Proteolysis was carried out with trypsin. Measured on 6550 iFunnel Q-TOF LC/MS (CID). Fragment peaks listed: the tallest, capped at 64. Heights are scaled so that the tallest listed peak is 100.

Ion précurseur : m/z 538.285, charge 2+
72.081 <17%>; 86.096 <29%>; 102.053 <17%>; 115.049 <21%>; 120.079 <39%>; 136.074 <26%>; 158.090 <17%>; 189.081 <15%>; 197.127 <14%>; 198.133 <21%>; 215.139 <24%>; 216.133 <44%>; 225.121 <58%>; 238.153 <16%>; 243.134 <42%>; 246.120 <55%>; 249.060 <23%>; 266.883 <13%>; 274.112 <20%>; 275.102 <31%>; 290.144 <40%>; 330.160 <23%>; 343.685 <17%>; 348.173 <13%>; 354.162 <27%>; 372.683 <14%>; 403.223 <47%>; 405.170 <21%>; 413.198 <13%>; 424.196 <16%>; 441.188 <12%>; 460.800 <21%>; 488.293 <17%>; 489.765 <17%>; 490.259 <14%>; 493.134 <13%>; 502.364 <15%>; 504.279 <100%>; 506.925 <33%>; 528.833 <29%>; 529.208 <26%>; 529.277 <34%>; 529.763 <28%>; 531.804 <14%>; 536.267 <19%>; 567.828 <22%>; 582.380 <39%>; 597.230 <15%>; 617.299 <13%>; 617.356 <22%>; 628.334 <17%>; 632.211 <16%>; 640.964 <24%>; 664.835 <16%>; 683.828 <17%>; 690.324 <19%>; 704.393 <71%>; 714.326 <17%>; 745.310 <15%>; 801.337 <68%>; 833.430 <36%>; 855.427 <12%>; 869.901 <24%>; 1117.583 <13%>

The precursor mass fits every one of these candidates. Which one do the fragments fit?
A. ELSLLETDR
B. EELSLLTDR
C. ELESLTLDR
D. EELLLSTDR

Answer C: ELESLTLDR. Matched b and y ions: 4 for A, 4 for B, 7 for C and 2 for D.

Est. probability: 0.99
Identified fragments: y2 at 290.144, y3 at 403.223, y4 at 504.279, y5 at 617.356, y6 at 704.393, y7 at 833.430, b2 at 243.134, y1-NH3 at 158.090, b2-H2O at 225.121, b3-H2O at 354.162, b4-H2O at 441.188, a1 at 102.053, a2 at 215.139, prec-H2O(2+) at 529.277, prec-NH3(2+) at 529.763, imm(L/I) at 86.096